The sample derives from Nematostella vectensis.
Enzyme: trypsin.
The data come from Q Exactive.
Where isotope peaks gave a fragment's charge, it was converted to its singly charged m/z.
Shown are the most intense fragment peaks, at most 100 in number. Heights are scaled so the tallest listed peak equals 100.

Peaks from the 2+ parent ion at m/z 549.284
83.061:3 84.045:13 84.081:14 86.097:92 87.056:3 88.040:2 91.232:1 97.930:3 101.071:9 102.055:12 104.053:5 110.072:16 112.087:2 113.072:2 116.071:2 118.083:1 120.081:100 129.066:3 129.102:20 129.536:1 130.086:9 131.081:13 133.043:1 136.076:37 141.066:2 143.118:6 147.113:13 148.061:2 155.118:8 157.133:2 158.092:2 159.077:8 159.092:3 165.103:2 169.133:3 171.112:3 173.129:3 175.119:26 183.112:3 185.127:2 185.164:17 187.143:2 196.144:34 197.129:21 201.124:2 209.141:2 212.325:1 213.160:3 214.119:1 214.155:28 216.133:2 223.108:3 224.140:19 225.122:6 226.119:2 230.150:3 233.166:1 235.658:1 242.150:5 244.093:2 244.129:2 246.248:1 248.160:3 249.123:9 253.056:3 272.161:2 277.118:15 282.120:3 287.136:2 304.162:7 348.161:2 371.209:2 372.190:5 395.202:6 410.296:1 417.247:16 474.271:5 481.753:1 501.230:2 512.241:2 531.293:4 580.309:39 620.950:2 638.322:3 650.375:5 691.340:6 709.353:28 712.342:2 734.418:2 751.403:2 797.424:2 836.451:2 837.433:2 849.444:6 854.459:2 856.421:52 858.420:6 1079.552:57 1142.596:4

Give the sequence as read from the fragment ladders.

The uncharged mass of the precursor at m/z 549.284 (2+) is 1096.553 Da.

y series, read from the C-terminus, starting from water plus a proton (19.018):
y1 175.119: +156.101 = R
y2 304.162: +129.043 = E
y3 417.247: +113.085 = L/I
y4 580.309: +163.062 = Y
y5 709.353: +129.044 = E
y6 856.421: +147.068 = F
Final y -> MH+: 241.14 = possibly L/I + Q (order not shown)

From these steps alone: <241.14>FEYLER. I and L are not distinguished.

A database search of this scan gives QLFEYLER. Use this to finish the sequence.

QL weighs 241.143, for the gap of 241.14.
The peptide's calculated mass is 1096.555 Da.

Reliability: high
Peak annotations:
84.045: imm E-H2O
86.097: imm L/I
101.071: a1
102.055: imm E
112.087: imm R-NH3
120.081: imm F
136.076: imm Y
158.092: y1-NH3
175.119: y1
214.155: a2
224.140: b2-H2O
225.122: b2-NH3
242.150: b2
249.123: FE-CO internal
277.118: FE internal
287.136: y2-NH3
304.162: y2
371.209: b3-H2O
372.190: b3-NH3
417.247: y3
501.230: b4-NH3
580.309: y4
691.340: y5-H2O
709.353: y5
856.421: y6